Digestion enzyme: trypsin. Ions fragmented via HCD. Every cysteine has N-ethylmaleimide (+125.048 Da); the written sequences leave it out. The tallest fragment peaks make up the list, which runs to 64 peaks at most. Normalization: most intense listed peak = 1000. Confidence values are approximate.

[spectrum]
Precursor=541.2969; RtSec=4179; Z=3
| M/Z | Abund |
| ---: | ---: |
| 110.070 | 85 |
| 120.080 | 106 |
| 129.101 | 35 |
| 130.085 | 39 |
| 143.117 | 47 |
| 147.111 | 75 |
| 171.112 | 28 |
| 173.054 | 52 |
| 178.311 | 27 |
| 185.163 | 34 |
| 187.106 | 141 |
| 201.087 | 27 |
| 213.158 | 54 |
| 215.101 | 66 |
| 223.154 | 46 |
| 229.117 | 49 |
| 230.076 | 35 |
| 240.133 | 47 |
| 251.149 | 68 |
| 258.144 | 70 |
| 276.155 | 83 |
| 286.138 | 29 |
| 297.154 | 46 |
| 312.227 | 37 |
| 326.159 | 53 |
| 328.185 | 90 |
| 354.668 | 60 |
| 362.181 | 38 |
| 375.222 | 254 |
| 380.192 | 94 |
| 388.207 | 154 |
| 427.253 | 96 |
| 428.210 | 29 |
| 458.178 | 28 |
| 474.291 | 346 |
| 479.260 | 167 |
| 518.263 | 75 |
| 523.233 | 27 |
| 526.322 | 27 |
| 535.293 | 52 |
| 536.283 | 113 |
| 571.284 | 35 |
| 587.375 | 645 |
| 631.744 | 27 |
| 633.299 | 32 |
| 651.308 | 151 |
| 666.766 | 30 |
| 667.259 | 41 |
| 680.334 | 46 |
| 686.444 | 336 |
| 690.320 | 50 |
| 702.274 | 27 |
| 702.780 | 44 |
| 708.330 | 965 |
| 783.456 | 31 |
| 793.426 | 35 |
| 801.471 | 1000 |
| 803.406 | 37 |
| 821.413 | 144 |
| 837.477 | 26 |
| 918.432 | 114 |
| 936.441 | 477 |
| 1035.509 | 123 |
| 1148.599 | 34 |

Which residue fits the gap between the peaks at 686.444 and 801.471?
A gap of 115.027 fits aspartate (D), residue mass 115.027.

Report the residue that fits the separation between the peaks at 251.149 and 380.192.
Observed 129.043, residue mass 129.043, matched to glutamate (E).

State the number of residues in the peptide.
15 amino acid residues.

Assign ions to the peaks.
[(147.111, "y1"), (276.155, "y2"), (375.222, "y3"), (474.291, "y4"), (587.375, "y5"), (686.444, "y6"), (801.471, "y7"), (251.149, "b2"), (380.192, "b3"), (479.260, "b4"), (240.133, "b4^2"), (536.283, "b5"), (651.308, "b6"), (326.159, "b6^2"), (708.330, "b7"), (354.668, "b7^2"), (821.413, "b8"), (936.441, "b9"), (1035.509, "b10"), (518.263, "b10^2"), (1148.599, "b11"), (129.101, "y1-18"), (130.085, "y1-17"), (258.144, "y2-18"), (783.456, "y7-18"), (362.181, "b3-18"), (633.299, "b6-18"), (690.320, "b7-18"), (803.406, "b8-18"), (918.432, "b9-18"), (223.154, "a2"), (680.334, "a7"), (535.293, "precursor-18^3"), (143.117, "internal-GL-28"), (171.112, "internal-GL"), (173.054, "internal-GD"), (185.163, "internal-VL-28"), (187.106, "internal-DV-28"), (213.158, "internal-VL"), (215.101, "internal-DV"), (229.117, "internal-EV"), (230.076, "internal-GDG"), (286.138, "internal-EVG"), (312.227, "internal-VLV"), (328.185, "internal-LDV"), (427.253, "internal-DVLV"), (110.070, "Imm-H")]

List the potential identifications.
HIEVGDGLDVLVVEK
Match confidence: 99%
Other possibilities: none found